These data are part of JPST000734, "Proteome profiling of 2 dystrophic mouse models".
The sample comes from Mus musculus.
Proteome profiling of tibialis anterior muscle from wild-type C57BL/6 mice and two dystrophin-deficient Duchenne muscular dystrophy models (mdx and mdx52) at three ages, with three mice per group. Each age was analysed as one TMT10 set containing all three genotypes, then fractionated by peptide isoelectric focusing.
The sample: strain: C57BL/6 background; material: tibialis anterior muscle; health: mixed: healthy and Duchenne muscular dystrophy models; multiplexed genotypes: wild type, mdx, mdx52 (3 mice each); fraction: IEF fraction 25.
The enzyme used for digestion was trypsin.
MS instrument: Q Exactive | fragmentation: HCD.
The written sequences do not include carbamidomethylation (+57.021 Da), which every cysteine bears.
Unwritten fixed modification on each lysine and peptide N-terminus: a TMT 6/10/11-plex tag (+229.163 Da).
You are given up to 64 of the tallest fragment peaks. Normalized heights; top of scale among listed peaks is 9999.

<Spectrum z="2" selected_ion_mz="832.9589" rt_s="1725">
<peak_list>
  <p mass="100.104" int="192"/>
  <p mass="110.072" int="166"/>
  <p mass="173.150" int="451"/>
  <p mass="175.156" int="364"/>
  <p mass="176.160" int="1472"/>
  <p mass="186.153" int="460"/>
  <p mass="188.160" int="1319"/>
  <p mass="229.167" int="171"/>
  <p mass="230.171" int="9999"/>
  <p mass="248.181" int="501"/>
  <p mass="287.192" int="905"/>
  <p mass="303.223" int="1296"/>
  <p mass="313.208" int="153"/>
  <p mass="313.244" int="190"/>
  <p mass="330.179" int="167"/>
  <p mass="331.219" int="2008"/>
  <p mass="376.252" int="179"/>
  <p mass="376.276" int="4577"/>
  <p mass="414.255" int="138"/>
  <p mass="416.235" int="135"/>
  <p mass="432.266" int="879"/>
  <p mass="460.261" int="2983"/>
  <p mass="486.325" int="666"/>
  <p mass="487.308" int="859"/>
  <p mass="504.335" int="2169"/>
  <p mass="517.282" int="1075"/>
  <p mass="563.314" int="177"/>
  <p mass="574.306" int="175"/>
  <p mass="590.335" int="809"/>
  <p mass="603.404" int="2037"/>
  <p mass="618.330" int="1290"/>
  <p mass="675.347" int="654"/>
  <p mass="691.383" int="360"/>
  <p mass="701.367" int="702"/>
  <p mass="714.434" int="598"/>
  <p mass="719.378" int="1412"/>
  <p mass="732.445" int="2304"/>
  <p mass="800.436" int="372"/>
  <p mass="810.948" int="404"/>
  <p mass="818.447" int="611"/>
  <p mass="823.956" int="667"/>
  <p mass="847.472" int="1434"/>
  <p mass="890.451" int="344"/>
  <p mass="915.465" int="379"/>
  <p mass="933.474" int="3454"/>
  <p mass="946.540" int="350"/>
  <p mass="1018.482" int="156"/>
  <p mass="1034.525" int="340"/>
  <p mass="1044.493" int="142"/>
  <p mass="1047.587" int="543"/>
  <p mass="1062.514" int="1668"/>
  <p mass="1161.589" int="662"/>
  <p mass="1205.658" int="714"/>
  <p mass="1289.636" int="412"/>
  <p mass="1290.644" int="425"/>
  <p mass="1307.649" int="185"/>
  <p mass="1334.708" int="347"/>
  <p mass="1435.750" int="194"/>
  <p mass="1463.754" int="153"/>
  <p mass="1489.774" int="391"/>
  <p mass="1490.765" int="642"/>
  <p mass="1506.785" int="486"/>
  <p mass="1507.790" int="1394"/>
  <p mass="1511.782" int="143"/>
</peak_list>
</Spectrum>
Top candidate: TEGTTVDEVQK
Assignment confidence: firm, 99%
PTMs: only the fixed ones
Formula: C65[13C]8H123N15[15N]2O26
Monoisotopic mass: 1663.9034 Da
Precursor error: -0.1 ppm
Intensity explained: 79%
Taxon: Mus musculus
Assigned peaks: 230.171 (cleaved tag); 303.223 (a1); 331.219 (b1); 376.276 (y1); 432.266 (a2); 460.261 (b2); 486.325 (y2-H2O); 487.308 (y2-NH3); 504.335 (y2); 517.282 (b3); 590.335 (a4); 603.404 (y3); 618.330 (b4); 691.383 (a5); 701.367 (b5-H2O); 714.434 (y4-H2O); 719.378 (b5); 732.445 (y4); 800.436 (b6-H2O); 818.447 (b6); 823.956 (precursor-H2O++); 847.472 (y5); 915.465 (b7-H2O); 933.474 (b7); 946.540 (y6); 1034.525 (a8); 1047.587 (y7); 1062.514 (b8); 1161.589 (b9); 1205.658 (y9); 1289.636 (b10); 1290.644 (b10 iso1); 1334.708 (y10)